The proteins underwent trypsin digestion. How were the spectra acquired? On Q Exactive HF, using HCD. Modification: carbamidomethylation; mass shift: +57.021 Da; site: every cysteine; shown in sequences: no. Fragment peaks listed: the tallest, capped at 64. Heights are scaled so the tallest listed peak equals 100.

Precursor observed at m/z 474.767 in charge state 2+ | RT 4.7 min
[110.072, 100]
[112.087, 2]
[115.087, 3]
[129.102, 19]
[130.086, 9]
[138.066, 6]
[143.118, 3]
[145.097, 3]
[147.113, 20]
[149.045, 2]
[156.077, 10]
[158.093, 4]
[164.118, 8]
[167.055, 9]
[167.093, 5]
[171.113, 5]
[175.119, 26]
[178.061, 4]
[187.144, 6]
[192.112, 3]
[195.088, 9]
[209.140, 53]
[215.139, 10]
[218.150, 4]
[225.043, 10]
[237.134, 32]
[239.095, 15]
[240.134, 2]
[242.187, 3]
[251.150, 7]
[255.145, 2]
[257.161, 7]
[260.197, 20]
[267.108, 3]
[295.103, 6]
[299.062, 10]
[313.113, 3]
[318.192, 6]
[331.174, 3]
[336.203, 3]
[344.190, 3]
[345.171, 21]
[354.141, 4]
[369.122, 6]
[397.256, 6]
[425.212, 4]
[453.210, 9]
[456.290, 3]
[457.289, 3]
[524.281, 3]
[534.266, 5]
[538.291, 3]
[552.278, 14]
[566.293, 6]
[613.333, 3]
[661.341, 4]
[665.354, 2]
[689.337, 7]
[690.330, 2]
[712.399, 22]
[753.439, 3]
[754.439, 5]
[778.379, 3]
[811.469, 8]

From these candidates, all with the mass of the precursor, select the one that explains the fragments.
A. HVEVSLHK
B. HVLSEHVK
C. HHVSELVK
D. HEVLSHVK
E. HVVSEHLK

E.

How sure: near certain, 99%
Interpreted peaks:
H immonium: 110.072
y1-H2O: 129.102
y1-NH3: 130.086
y1: 147.113
a2: 209.140
b2: 237.134
y2-H2O: 242.187
internal-HL: 251.150
y2: 260.197
internal-EH: 267.108
b3-H2O: 318.192
b3: 336.203
b6^2: 345.171
internal-SEH: 354.141
y3: 397.256
internal-VSEH: 453.210
a5: 524.281
b5-H2O: 534.266
b5: 552.278
y5: 613.333
a6: 661.341
b6: 689.337
y6: 712.399
y7: 811.469